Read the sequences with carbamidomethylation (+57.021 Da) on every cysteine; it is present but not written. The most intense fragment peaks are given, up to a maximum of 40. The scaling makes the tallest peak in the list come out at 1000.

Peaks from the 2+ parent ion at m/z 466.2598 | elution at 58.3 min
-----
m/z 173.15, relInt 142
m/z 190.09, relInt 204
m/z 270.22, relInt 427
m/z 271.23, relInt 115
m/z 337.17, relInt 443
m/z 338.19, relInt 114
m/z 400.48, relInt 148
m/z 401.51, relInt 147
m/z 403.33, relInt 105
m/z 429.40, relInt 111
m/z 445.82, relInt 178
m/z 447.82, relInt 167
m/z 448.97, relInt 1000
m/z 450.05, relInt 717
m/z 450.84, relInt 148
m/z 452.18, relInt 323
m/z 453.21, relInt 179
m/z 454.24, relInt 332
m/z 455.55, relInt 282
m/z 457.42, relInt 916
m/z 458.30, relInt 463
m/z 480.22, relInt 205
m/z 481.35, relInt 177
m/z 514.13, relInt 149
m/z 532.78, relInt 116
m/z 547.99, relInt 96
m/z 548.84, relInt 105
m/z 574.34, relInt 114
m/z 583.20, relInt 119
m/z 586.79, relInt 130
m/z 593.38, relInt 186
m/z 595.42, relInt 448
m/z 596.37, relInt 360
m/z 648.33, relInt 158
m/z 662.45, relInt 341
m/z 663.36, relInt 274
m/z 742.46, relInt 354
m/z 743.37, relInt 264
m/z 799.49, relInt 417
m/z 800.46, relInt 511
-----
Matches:
- RLPLDFGN - 99%
Matched intensity: 39%
Bonds covered: 5 of 7
Matched peaks: 173.15 [y2-NH3], 190.09 [y2], 270.22 [b2], 337.17 [y3], 400.48 [b7 2+], 452.18 [y4], 457.42 [parent-H2O 2+], 480.22 [b4], 595.42 [b5], 662.45 [y6], 742.46 [b6], 799.49 [b7]

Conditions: Sample details: organism: Azotobacter chroococcum; strain: NCIMB 8003; material: cells. The peptides result from digestion with trypsin. The fragmentation method was CID, and the measurements were made on Orbitrap Fusion. Low-resolution MS/MS; allow 0.5 m/z on fragment masses.